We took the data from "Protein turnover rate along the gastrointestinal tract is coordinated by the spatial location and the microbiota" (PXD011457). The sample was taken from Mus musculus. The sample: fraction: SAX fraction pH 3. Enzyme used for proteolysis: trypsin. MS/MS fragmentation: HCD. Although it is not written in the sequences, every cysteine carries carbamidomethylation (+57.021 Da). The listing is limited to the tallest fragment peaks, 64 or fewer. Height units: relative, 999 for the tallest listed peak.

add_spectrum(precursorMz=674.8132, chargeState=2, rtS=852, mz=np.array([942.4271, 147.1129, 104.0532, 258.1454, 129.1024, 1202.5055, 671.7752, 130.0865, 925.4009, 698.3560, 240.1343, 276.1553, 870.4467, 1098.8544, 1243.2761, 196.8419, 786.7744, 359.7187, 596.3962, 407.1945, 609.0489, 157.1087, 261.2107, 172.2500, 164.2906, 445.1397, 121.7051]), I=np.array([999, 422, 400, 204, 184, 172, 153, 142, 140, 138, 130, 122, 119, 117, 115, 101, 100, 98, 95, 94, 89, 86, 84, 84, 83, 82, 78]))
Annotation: 147.1129 -> y1; 276.1553 -> y2; 407.1945 -> y3; 698.3560 -> b6; 942.4271 -> b8; 1202.5055 -> b10; 129.1024 -> y1-H2O; 130.0865 -> y1-NH3; 258.1454 -> y2-H2O; 925.4009 -> b8-NH3; 104.0532 -> imm(M)
Best hit: RNALNEEDMEK
Estimated probability: 0.90
Modifications: none; Theoretical neutral mass: 1347.6089 Da; Error: +2.2 ppm; Explained intensity: 65%; Backbone bonds with an ion: 4 of 10; Source protein: HEAT repeat-containing protein 5B (Heatr5b, Q8C547); Precursor neutral mass: 1347.612 Da; Order not fixed by the main ion series: R1-E6, E7-D8